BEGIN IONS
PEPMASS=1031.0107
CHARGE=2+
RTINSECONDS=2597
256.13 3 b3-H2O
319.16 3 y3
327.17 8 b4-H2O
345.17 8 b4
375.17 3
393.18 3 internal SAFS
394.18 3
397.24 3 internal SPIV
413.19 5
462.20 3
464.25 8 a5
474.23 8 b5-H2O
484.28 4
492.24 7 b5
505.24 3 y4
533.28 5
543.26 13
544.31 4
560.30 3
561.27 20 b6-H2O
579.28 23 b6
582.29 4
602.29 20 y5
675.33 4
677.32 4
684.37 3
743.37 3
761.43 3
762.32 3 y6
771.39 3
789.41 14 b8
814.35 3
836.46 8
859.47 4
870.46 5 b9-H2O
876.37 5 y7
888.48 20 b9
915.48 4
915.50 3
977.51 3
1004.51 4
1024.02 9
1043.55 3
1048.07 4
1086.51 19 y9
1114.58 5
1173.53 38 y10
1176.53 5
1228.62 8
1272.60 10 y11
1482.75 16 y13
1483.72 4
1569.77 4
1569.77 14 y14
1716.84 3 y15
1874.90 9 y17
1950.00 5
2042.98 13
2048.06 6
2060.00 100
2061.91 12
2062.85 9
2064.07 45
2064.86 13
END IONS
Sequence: SVSAFSPIVSPLNC[Carbamidomethyl]PWGDK
Conf.: 99%
Modified residues: carbamidomethylation on C14 | Molecular formula: C93H141N23O28S | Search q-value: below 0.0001 | From protein: S-formylglutathione hydrolase (CCNA_02600, A0A0H3CB24) | Residues: 165-183 | Protein's organism: Caulobacter vibrioides | Precursor neutral mass: 2060.007 Da

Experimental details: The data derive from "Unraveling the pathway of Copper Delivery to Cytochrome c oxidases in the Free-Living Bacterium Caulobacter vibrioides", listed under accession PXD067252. The sample originates from Caulobacter vibrioides NA1000. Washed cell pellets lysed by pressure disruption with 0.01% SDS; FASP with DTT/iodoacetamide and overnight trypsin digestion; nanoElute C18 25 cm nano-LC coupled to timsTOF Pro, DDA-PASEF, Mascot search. Sample conditions: strain: NA1000; material: whole cells. Protease: trypsin. Measured on timsTOF Pro.